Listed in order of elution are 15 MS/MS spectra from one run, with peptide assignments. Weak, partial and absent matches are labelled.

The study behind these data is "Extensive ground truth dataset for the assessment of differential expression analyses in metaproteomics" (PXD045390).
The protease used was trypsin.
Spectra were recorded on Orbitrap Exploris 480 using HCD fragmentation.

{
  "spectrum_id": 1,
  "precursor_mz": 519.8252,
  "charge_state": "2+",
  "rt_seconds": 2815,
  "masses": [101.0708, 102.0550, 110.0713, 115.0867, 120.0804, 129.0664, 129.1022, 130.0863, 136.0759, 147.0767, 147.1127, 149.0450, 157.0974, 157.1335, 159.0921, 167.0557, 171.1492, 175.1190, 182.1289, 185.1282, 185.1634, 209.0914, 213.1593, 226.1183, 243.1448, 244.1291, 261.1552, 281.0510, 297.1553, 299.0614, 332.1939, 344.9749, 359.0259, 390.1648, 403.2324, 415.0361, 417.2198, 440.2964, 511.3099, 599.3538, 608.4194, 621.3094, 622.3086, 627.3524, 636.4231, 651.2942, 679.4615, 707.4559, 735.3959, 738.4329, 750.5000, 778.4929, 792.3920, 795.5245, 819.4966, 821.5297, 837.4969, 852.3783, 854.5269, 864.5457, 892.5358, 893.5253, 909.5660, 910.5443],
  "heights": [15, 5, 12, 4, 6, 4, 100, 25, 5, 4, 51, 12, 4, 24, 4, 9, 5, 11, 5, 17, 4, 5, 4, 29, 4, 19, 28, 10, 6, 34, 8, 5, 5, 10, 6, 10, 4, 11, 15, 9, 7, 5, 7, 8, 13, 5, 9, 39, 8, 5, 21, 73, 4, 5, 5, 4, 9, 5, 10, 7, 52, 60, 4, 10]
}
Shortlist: {"ALVRPVAANK": 0.99}
Calculated mass: 1037.6346 Da
Peak labels:
y1-H2O	129.1022
y1-NH3	130.0863
y1	147.1127
a2	157.1335
b2	185.1282
int(LV-CO)	185.1634
int(LV)	213.1593
y2-H2O	243.1448
y2-NH3	244.1291
y2	261.1552
y3	332.1939
y4	403.2324
b4	440.2964
precursor-NH3^2+	511.3099
y6	599.3538
a6	608.4194
b6	636.4231
a7	679.4615
b7	707.4559
y7-NH3	738.4329
a8	750.5000
b8	778.4929
y8-NH3	837.4969
y8	854.5269
a9	864.5457
b9	892.5358

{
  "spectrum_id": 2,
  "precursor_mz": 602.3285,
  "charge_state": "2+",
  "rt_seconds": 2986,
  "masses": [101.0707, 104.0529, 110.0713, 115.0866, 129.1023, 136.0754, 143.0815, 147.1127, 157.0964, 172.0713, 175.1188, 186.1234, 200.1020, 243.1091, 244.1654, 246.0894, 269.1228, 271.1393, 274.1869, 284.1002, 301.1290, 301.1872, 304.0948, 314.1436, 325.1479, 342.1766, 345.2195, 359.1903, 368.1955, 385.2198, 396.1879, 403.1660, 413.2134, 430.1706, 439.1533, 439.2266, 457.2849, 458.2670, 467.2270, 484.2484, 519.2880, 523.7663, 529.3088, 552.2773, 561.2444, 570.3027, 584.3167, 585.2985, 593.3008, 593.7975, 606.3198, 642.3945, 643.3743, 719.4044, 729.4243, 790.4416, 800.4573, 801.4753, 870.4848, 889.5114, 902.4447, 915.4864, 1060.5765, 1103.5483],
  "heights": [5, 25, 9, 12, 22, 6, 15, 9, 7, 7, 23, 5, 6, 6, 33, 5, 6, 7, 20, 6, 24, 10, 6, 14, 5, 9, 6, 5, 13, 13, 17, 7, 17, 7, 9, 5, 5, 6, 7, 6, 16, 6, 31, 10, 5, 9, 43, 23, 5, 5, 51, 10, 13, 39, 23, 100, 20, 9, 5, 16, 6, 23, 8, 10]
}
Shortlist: {"AAGNVAISGTSVR picked at isotope +1": 0.99}
Calculated mass: 1201.6415 Da
Peak labels:
a2	115.0866
b2	143.0815
int(GN)	172.0713
y1	175.1188
b3	200.1020
int(AGN)	243.1091
int(GNV)	271.1393
y2	274.1869
b4	314.1436
int(AGNV)	342.1766
int(ISGT)	359.1903
a5	385.2198
b5-NH3	396.1879
b5	413.2134
b6-NH3	467.2270
b6	484.2484
y5	519.2880
y6	606.3198
y7	719.4044
y8	790.4416
y9	889.5114
y11	1060.5765

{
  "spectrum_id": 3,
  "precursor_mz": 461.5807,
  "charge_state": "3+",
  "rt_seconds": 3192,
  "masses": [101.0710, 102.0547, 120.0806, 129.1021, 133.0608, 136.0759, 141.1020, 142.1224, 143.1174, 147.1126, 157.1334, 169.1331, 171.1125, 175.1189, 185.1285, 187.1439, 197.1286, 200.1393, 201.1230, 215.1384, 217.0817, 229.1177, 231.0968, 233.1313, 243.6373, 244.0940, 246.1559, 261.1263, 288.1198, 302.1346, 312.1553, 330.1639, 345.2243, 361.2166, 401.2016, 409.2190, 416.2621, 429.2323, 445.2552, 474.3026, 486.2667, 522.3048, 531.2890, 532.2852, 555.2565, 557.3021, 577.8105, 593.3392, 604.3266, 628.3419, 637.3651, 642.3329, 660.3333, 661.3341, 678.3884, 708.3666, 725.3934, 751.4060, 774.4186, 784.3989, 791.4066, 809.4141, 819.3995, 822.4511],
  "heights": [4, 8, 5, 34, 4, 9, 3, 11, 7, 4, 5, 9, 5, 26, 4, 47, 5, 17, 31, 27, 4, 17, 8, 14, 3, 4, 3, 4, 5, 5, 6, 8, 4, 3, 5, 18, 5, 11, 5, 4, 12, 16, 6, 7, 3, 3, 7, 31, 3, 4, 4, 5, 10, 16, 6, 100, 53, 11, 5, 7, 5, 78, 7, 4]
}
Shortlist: {"VETEAKPAAPVDR": 0.99}
Calculated mass: 1381.7201 Da
From protein: Small heat shock protein (hspF, Q1MI33)
Residues: 32-44
Peak labels:
E immonium	102.0547
int(PV-CO)	169.1331
y1	175.1189
int(PV)	197.1286
int(AK)	200.1393
a2	201.1230
b2	229.1177
int(ET)	231.0968
y4^2+	243.6373
int(TEA)	302.1346
b3-H2O	312.1553
b3	330.1639
y4	486.2667
y5	557.3021
y11^2+	577.8105
y6	628.3419
y12^2+	642.3329
y7-NH3	708.3666
y7	725.3934

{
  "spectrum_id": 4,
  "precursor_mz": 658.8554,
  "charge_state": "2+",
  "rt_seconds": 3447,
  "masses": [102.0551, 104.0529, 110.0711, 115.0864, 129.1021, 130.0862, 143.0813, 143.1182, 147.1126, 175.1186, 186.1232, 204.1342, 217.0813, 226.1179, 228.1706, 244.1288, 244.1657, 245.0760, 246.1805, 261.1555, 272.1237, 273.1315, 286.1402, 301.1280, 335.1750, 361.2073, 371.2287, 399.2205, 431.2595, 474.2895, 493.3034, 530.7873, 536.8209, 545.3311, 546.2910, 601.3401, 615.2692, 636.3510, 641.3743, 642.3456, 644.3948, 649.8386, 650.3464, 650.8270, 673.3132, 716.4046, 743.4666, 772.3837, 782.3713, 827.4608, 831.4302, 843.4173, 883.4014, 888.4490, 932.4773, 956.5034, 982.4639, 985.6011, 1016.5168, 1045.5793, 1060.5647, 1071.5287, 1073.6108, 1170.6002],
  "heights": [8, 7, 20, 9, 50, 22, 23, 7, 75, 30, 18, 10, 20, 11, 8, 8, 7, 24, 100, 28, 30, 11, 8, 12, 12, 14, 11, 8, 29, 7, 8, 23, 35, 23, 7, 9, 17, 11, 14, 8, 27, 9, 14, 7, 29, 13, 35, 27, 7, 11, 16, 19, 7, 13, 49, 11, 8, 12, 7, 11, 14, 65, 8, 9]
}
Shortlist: {"DESGK[+57.0215]VVALDVK": 0.75}
Peak labels:
E immonium	102.0551
y1-H2O	129.1021
y1-NH3	130.0862
y1	147.1126
a2	217.0813
y2-H2O	228.1706
b2	245.0760
y2	246.1805
y3	361.2073
int(VALD)	399.2205
y4	474.2895
y9^2+	493.3034
y10^2+	536.8209
y5	545.3311
y11^2+	601.3401
y6	644.3948
precursor-NH3^2+	650.3464
b6	673.3132
y7	743.4666
b7	772.3837
b8	843.4173
b9	956.5034
y9	985.6011
b10	1071.5287
b11	1170.6002

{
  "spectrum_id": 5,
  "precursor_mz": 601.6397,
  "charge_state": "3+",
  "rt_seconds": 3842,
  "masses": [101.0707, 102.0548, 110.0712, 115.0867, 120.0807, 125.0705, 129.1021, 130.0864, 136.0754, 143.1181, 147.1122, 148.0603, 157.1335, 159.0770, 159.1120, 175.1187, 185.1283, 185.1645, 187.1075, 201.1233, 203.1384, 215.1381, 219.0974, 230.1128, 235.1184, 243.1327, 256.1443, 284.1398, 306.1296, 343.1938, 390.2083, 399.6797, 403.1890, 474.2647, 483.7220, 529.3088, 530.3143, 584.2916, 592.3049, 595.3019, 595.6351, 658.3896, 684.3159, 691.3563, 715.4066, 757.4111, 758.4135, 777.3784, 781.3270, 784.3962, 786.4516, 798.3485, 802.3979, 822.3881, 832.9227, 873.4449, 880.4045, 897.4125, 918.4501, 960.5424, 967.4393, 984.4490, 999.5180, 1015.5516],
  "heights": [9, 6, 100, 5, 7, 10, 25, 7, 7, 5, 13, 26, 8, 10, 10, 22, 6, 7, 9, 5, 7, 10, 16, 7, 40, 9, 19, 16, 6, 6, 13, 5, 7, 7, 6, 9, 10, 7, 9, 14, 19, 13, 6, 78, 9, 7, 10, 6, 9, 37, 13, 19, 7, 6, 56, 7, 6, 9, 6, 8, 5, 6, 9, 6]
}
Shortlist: {"HPWPERPEDALPTTR picked at isotope +1": 0.99}
Calculated mass: 1800.8907 Da
Peak labels:
E immonium	102.0548
H immonium	110.0712
int(AL-CO)	157.1335
y1	175.1187
int(AL)	185.1283
b2	235.1184
int(PW-CO)	256.1443
int(PW)	284.1398
b3-H2O	403.1890
y4	474.2647
precursor-H2O^3+	595.3019
precursor-H2O^3+ isotope	595.6351
y6	658.3896
y12^2+	691.3563
y13^2+	784.3962
y14^2+	832.9227
y9	999.5180

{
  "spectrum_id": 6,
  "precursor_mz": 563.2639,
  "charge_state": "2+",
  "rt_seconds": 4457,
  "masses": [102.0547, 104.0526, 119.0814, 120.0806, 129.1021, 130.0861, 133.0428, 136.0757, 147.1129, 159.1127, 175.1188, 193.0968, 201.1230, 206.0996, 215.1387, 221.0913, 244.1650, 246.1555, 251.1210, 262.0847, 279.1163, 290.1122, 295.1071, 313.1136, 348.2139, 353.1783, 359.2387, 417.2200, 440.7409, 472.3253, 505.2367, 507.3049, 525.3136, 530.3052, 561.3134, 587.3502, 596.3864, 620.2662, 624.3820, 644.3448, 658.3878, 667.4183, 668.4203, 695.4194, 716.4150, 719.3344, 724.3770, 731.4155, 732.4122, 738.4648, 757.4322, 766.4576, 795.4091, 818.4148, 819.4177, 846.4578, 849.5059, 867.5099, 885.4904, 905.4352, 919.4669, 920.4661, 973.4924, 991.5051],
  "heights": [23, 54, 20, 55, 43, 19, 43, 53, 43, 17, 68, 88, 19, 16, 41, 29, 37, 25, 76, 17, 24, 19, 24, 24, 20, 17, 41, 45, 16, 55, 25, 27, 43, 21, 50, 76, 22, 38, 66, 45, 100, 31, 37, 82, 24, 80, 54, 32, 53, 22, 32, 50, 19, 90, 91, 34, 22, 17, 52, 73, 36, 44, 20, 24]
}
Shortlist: {"GYSVVDFGN[-17.0265]GK": 0.70}
Peak labels:
F immonium	120.0806
y1-H2O	129.1021
y1-NH3	130.0861
Y immonium	136.0757
y1	147.1129
a2	193.0968
b2	221.0913
b3-H2O	290.1122
y5	505.2367
y6	620.2662
y7	719.3344
y9	905.4352

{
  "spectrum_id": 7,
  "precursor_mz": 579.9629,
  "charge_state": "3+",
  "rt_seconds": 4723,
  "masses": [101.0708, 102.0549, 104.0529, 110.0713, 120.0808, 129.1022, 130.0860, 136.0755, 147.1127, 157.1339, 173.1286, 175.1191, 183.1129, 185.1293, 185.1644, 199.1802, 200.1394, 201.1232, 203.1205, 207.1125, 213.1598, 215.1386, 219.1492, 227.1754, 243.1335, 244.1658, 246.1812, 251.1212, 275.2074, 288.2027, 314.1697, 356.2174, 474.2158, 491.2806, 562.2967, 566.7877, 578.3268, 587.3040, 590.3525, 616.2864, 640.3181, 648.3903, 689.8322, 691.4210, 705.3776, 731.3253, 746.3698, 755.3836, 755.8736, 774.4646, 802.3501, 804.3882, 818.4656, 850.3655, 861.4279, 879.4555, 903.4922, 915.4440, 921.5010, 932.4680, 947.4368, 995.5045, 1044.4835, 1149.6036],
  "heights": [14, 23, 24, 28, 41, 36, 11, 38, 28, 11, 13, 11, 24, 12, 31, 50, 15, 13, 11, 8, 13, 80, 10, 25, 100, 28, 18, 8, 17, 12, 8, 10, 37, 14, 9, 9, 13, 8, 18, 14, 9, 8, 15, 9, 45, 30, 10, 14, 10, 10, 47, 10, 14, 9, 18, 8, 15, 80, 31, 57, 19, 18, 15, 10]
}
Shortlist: {"QVMVFHGTEGYIEVK picked at isotope +1": 0.85}
Calculated mass: 1735.8603 Da
Peak labels:
a1	101.0708
E immonium	102.0549
M immonium	104.0529
H immonium	110.0713
F immonium	120.0808
y1-H2O	129.1022
y1-NH3	130.0860
Y immonium	136.0755
y1	147.1127
a2	200.1394
y2	246.1812
y10^2+	566.7877
b5-H2O	587.3040
b11-H2O^2+	616.2864
y11^2+	640.3181
y13-H2O^2+	746.3698
y9	995.5045

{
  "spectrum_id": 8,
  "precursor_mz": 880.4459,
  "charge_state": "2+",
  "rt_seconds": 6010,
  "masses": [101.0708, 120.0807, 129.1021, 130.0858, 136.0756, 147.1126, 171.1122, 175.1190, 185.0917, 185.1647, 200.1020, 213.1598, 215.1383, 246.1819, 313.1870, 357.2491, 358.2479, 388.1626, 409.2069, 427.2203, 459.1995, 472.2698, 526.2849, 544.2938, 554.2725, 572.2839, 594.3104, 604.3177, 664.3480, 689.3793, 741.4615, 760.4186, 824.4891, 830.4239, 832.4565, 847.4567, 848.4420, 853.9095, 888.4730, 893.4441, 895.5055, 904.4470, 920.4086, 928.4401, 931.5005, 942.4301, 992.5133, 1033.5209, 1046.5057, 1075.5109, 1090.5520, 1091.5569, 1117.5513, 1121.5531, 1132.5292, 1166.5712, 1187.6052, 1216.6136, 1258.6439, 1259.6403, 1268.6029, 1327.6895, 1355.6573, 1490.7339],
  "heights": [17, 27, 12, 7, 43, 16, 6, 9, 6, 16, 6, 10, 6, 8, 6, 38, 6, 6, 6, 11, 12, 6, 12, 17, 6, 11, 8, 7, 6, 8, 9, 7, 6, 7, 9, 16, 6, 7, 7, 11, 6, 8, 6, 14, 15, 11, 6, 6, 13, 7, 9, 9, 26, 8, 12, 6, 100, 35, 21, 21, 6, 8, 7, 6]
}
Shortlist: {"LGLGC[+57.0215]APGWSASQLDVK picked at isotope +1": 0.99}
Calculated mass: 1757.8771 Da
From protein: Putative auto-transporter adhesin head GIN domain-containing protein (RL3100, Q1MEP0)
Residues: 101-117
Peak labels:
Q immonium	101.0708
y1-H2O	129.1021
y1-NH3	130.0858
y1	147.1126
b2	171.1122
y2	246.1819
int(GLGC[+57.0215])	388.1626
a6	544.2938
b6-H2O	554.2725
b6	572.2839
y11^2+	594.3104
y6	689.3793
y7	760.4186
y8-NH3	830.4239
y8	847.4567
y9	1033.5209
y10	1090.5520
y10 isotope	1091.5569
y11	1187.6052
y12	1258.6439
y12 isotope	1259.6403

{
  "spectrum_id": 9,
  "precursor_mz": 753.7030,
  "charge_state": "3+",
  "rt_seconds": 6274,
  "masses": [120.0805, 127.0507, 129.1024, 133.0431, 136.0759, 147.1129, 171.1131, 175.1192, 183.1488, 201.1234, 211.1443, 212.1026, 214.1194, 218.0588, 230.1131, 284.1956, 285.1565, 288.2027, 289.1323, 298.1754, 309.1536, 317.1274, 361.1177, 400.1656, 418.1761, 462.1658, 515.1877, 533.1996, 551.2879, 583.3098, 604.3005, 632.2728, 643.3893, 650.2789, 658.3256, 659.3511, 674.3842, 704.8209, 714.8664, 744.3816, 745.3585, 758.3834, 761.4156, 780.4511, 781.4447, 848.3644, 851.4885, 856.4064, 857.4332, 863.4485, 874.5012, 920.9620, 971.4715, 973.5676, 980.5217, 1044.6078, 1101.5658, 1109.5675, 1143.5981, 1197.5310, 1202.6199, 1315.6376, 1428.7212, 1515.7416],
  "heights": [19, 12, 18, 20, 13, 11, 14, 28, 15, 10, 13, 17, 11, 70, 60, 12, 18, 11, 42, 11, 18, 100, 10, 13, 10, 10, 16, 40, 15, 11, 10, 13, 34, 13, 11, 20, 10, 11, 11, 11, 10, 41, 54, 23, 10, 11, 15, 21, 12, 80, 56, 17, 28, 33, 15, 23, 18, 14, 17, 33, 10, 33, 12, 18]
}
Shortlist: {"C[+57.0215]GVTDPLSLGDYEAHGGLAGLR picked at isotope +1": 0.99}
Calculated mass: 2257.0797 Da
Peak labels:
a1	133.0431
Y immonium	136.0759
int(LG)	171.1131
y1	175.1192
int(PL-CO)	183.1488
int(VT)	201.1234
int(PL)	211.1443
b2	218.0588
y2	288.2027
a3	289.1323
int(PLS)	298.1754
b3	317.1274
b4-H2O	400.1656
b4	418.1761
b5-H2O	515.1877
b5	533.1996
int(PLSLGD)	583.3098
y7	643.3893
y13^2+	658.3256
y14^2+	714.8664
y15^2+	758.3834
y8	780.4511
y9	851.4885
y17^2+	863.4485
y18^2+	920.9620
y19^2+	971.4715
y10	980.5217
y11	1143.5981
y13	1315.6376
y14	1428.7212
y15	1515.7416

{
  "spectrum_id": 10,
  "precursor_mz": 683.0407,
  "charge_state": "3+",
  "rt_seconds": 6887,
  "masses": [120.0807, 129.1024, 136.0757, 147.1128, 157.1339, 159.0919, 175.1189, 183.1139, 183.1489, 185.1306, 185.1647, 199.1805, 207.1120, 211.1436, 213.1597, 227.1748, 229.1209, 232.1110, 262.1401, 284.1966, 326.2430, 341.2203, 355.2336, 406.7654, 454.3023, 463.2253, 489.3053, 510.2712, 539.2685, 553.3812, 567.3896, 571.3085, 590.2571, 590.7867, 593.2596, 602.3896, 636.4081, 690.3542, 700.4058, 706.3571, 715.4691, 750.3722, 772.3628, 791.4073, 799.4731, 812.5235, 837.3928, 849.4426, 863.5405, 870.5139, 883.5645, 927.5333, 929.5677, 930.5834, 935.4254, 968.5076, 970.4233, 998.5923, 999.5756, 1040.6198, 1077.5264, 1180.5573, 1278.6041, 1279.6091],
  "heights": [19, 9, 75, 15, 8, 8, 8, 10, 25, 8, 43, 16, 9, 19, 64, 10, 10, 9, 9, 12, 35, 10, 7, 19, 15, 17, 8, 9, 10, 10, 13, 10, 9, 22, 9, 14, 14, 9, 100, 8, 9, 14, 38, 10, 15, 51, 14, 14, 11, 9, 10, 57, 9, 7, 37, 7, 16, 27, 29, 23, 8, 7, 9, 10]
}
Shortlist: {"LAYPIRDGIPIMLMSEAR picked at isotope +1": 0.35}
Peak labels:
Y immonium	136.0757
a2	157.1339
y1	175.1189
b2	185.1306
y5	593.2596
y6	706.3571
y7	837.3928
b9	999.5756

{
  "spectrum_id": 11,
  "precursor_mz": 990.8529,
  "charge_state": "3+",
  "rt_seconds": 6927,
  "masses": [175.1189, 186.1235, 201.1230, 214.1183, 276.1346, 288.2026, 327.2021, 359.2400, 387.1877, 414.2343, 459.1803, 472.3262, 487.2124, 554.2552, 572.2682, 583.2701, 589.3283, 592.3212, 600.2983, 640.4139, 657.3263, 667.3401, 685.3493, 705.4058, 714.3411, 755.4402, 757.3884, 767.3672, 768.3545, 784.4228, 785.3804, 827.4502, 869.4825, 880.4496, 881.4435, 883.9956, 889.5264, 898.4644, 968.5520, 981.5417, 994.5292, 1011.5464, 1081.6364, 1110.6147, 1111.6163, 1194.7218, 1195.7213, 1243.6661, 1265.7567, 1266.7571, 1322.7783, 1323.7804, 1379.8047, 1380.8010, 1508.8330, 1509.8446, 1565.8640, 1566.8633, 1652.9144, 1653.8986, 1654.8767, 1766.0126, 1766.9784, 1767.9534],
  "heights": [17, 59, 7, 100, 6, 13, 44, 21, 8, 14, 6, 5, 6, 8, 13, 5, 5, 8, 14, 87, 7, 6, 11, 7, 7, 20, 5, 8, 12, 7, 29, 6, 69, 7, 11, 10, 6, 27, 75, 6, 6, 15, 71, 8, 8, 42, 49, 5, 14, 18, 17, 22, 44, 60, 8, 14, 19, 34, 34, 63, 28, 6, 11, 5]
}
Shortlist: {"IVHSGAGGITESDISLAEASNAAIIGFNVR picked at isotope +1": 0.60, "RKTGIEPEAYLAQIC[+57.0215]TQLPPSALEER": 0.15}
Peak labels (first sequence):
y1	175.1189
y5	592.3212
y6	705.4058
y8	889.5264

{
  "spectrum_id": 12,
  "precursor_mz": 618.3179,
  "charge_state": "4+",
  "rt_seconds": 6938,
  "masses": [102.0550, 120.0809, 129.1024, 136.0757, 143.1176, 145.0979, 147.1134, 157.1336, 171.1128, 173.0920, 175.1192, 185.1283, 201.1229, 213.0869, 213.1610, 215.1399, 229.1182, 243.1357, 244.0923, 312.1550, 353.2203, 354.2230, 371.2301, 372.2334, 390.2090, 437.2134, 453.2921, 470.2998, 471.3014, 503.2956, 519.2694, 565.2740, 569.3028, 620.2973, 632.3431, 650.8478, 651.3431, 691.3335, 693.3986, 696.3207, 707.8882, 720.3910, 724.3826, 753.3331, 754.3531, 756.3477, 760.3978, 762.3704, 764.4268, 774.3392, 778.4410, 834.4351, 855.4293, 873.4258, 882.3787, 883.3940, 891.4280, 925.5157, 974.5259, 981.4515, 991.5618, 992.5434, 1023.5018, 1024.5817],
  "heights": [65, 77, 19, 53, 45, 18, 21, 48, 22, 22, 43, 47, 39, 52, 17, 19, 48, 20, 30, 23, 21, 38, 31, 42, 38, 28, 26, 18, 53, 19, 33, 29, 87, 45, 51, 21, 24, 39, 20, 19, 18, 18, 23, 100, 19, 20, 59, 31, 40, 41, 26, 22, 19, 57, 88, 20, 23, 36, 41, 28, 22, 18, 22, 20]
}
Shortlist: {"SRPLDPHPLFASFIEAATEQSR picked at isotope +1": 0.90}
Calculated mass: 2468.2448 Da
Peak labels:
E immonium	102.0550
F immonium	120.0809
y1	175.1192
y3	390.2090
b5	569.3028
y5	620.2973
b12-H2O^2+	650.8478
b12-NH3^2+	651.3431
y6	691.3335
b13-H2O^2+	724.3826
y7	762.3704
y8	891.4280

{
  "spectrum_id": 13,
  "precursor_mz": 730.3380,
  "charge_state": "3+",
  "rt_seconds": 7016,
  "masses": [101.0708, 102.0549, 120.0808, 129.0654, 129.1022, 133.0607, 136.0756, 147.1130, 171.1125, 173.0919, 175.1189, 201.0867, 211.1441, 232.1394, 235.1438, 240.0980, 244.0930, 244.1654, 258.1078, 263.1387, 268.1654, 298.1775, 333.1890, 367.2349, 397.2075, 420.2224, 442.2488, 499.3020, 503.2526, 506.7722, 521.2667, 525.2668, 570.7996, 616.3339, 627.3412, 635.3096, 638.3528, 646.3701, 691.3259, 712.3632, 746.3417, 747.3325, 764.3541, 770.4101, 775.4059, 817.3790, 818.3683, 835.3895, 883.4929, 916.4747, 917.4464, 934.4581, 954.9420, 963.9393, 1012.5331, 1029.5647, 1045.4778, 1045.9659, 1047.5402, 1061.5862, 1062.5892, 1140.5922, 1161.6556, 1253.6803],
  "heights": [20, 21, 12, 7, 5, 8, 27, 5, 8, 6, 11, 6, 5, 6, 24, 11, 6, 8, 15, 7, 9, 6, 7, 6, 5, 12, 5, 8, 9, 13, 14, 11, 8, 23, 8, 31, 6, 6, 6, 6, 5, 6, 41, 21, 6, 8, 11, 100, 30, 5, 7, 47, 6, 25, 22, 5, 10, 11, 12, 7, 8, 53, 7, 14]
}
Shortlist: {"VYGLDNVQAGEMVEFPGGIR plus a calcium ion in place of two protons (+37.947 Da), site not determined": 0.40}
Peak labels:
Q immonium	101.0708
E immonium	102.0549
F immonium	120.0808
Y immonium	136.0756
y1	175.1189
a2	235.1438
b2	263.1387
y5	499.3020
y6	646.3701
y14^2+	764.3541
y7	775.4059
y18-H2O^2+	954.9420
y18^2+	963.9393
y19^2+	1045.4778

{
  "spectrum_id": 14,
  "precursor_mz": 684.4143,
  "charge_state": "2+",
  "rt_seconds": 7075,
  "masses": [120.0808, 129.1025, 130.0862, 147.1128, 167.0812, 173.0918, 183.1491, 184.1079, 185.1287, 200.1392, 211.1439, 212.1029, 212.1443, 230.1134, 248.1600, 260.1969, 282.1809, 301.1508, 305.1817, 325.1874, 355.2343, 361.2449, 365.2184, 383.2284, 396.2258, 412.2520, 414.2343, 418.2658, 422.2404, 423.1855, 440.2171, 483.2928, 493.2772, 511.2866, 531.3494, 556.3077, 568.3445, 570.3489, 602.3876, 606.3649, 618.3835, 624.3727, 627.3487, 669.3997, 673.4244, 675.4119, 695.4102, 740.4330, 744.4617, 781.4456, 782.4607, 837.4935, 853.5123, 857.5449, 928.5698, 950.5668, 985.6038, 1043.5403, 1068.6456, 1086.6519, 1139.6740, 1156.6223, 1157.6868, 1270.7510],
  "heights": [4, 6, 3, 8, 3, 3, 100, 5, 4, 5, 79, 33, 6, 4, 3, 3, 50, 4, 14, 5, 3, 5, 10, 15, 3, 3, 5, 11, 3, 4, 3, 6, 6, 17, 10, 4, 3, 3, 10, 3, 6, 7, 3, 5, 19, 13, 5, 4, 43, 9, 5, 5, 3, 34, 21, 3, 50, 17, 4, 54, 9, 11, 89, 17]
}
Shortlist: {"PLATGAIAAALLGTK": 0.99}
Calculated mass: 1366.8184 Da
Peak labels:
y1-H2O	129.1025
y1-NH3	130.0862
y1	147.1128
int(AT)	173.0918
a2	183.1491
int(LA)	185.1287
b2	211.1439
int(ATG-H2O)	212.1029
int(ATG)	230.1134
y2	248.1600
b3	282.1809
int(ATGA)	301.1508
y3	305.1817
a4	355.2343
b4-H2O	365.2184
b4	383.2284
y4	418.2658
b5-H2O	422.2404
a6	483.2928
b6-H2O	493.2772
b6	511.2866
y5	531.3494
y6	602.3876
b7-H2O	606.3649
b7	624.3727
y7	673.4244
precursor-H2O^2+	675.4119
b8	695.4102
y8	744.4617
y9	857.5449
b11	950.5668
y11	985.6038
y12-H2O	1068.6456
y12	1086.6519
y13-H2O	1139.6740
y13	1157.6868

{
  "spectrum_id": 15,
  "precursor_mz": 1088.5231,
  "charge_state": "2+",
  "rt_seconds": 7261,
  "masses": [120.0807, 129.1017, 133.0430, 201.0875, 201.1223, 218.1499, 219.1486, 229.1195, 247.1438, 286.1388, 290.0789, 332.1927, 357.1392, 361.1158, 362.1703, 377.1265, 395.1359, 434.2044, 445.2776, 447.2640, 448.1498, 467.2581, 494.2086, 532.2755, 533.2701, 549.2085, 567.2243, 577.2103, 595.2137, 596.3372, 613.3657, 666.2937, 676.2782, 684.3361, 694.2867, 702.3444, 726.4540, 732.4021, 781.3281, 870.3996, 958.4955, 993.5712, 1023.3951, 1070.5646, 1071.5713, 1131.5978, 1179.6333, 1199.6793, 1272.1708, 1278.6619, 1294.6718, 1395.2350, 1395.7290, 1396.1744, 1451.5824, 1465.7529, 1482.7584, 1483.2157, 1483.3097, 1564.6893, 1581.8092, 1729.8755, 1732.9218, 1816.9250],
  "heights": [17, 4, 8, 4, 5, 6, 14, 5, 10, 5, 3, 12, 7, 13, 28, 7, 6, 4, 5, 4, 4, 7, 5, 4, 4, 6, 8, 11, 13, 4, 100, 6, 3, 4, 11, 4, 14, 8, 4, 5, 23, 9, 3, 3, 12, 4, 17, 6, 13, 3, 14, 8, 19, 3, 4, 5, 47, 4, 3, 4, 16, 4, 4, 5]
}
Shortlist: {"AEC[+57.0215]SFVSTDWD[-18.0106]GIIPALNAK": 0.85}
Calculated mass: 2175.0307 Da
Peak labels:
F immonium	120.0807
y1-H2O	129.1017
C(cam) immonium	133.0430
b2	201.0875
y2-NH3	201.1223
y2	218.1499
int(FV-CO)	219.1486
int(FV)	247.1438
int(EC[+57.0215])	290.0789
y3	332.1927
b3	361.1158
int(C[+57.0215]SF-H2O)	377.1265
int(C[+57.0215]SF)	395.1359
y4	445.2776
b4	448.1498
int(PALNA)	467.2581
int(C[+57.0215]SFV)	494.2086
a5	567.2243
b5-H2O	577.2103
b5	595.2137
y6-NH3	596.3372
y6	613.3657
a6	666.2937
b6-H2O	676.2782
b6	694.2867
y7	726.4540
b7	781.3281
y10	993.5712
y12	1294.6718
y13	1395.7290
y14	1482.7584
y15	1581.8092